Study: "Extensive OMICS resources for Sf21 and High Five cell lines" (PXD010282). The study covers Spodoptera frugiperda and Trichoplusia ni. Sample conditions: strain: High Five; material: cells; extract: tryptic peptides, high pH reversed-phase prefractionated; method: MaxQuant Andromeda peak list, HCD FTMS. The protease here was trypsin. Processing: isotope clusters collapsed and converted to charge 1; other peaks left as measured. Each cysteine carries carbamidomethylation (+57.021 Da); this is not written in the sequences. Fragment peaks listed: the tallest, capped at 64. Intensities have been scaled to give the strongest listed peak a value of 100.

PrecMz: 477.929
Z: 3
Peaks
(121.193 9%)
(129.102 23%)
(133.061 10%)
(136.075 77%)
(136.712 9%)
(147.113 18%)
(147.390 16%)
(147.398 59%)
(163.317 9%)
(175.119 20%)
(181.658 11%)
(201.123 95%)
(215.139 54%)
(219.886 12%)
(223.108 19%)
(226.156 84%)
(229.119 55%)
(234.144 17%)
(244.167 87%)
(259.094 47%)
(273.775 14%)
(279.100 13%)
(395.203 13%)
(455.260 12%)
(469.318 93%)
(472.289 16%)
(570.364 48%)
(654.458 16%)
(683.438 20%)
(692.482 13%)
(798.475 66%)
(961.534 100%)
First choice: VEEIYDLTPKPK (0.99)
Formula: C66H106N14O21; Monoisotopic mass: 1430.7657 Da; Protein match: Uncharacterized protein LOC113505317 isoform X1 (LOC113505317, A0A7E5WSF9); Location: 745-756; Organism: Trichoplusia ni; Measured neutral mass: 1430.765 Da; Order not shown by the fragments: V1-E2, E3-I4, D6-L7, P9-K10
Annotated peaks: 129.102 [y1-18], 136.075 [Imm-Y], 147.113 [y1], 201.123 [a2], 215.139 [internal-LT], 226.156 [y2-18], 229.119 [b2], 244.167 [y2], 259.094 [internal-EE], 279.100 [internal-YD], 469.318 [y4], 570.364 [y5], 798.475 [y7], 961.534 [y8]